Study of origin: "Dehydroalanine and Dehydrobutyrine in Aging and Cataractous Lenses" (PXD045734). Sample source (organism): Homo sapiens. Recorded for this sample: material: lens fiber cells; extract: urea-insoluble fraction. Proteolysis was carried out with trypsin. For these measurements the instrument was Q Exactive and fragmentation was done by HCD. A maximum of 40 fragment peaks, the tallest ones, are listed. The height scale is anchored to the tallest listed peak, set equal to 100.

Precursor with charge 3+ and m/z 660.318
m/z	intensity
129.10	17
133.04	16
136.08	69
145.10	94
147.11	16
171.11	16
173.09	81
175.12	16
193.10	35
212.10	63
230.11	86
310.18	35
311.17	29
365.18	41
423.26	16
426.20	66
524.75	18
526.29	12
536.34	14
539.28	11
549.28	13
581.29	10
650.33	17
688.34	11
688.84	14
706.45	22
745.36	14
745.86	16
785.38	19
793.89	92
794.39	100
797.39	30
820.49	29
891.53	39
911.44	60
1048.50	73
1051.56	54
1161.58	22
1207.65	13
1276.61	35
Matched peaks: 794.39 is y13^2+ isotope; 145.10 is a2; 793.89 is y13^2+; 230.11 is b3; 173.09 is b2; 1048.50 is y8; 136.08 is imm. Y; 426.20 is internal PNVN[Deamidated]; 212.10 is b3-18; 911.44 is y7; 1276.61 is y10; 797.39 is y6; 311.17 is internal PNV; 1161.58 is y9; 785.38 is y13-17^2+; 524.75 is y8^2+; 650.33 is y5; 745.86 is y12^2+ isotope; 175.12 is y1; 745.36 is y12^2+; 688.84 is y11^2+ isotope; 549.28 is y4; 688.34 is y11^2+; 539.28 is internal PNVN[Deamidated]I; 581.29 is y9^2+
ID: TAGYPNVN[Deamidated]IHNFTTSWR
Confidence: 0.98
Competing matches: nothing close
Mods: deamidation on N8; Monoisotopic mass: 1977.9333 Da; Explained intensity: 74%; Cleavages seen: 13 of 16; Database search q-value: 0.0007; From protein: Spectrin beta chain, non-erythrocytic 1 (SPTBN1, Q01082); Precursor neutral mass: 1977.932 Da; Order not fixed by the main ion series: T1-A2, T14-W16